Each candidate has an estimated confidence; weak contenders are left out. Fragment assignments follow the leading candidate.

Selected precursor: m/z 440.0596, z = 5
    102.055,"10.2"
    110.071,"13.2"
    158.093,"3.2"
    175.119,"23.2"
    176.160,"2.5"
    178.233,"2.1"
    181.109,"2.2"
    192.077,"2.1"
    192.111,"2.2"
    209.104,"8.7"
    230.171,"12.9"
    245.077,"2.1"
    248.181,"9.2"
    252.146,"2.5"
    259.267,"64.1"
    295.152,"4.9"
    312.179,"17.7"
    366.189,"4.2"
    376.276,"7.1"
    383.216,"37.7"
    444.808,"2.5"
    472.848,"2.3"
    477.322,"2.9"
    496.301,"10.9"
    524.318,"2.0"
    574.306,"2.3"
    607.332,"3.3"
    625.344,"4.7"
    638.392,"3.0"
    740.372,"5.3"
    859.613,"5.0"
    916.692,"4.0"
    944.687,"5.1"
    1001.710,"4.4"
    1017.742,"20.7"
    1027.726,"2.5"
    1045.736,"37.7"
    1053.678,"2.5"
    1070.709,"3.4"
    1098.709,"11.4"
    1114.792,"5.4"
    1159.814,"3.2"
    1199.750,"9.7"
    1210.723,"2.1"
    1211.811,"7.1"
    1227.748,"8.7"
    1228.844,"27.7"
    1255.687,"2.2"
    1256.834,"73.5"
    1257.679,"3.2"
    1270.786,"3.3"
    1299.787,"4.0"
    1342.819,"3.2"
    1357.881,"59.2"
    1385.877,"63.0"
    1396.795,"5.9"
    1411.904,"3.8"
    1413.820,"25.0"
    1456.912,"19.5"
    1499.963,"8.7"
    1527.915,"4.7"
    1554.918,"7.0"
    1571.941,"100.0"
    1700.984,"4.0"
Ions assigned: 175.119 [y1 +R], 312.179 [y2 +H], 383.216 [y3 +A], 192.111 [y3++], 496.301 [y4 +I], 625.344 [y5 +E], 740.372 [y6 +D], 944.687 [b2 +[TMT6plex]-K[TMT6plex]K[TMT6plex]], 472.848 [b2++], 1045.736 [b3 +T], 1256.834 [b5 +PN], 1385.877 [b6 +E], 1456.912 [b7 +A], 1571.941 [b8 +D], 1700.984 [b9 +E], 158.093 [y1-NH3], 295.152 [y2-NH3], 366.189 [y3-NH3], 607.332 [y5-H2O], 1027.726 [b3-H2O], 1554.918 [b8-NH3], 916.692 [a2], 1017.742 [a3], 1228.844 [a5], 1357.881 [a6], 181.109 [AH-CO internal], 209.104 [AH internal], 245.077 [DE internal], 102.055 [E immonium], 110.071 [H immonium], 230.171 [intact tag]
Putative peptide: [TMT6plex]-K[TMT6plex]K[TMT6plex]TPNEADEIAHR (confident)
Molecular formula: C87[13C]12H165N24[15N]3O28 | Calculated monoisotopic mass: 2195.2631 Da | Intensity explained: 72% | From protein: DEAD-box ATP-dependent RNA helicase CshB (cshB, P54475) | Protein's organism: Bacillus subtilis | Residues the ladder does not order: K1-K2, P4-N5

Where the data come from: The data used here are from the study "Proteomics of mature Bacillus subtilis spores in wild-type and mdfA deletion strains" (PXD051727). The sample originates from Bacillus subtilis PY79. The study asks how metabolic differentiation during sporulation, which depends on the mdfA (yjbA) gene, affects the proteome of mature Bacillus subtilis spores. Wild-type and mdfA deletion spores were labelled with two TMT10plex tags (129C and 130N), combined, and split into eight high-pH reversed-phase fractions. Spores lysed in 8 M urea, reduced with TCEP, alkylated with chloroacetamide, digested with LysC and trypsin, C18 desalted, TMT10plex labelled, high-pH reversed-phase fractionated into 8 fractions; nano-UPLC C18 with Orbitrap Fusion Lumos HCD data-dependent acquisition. Sample conditions: strain: PY79; material: mature spores; extract: high pH reversed-phase peptide fraction; fraction: 4. Proteins were cut into peptides with trypsin.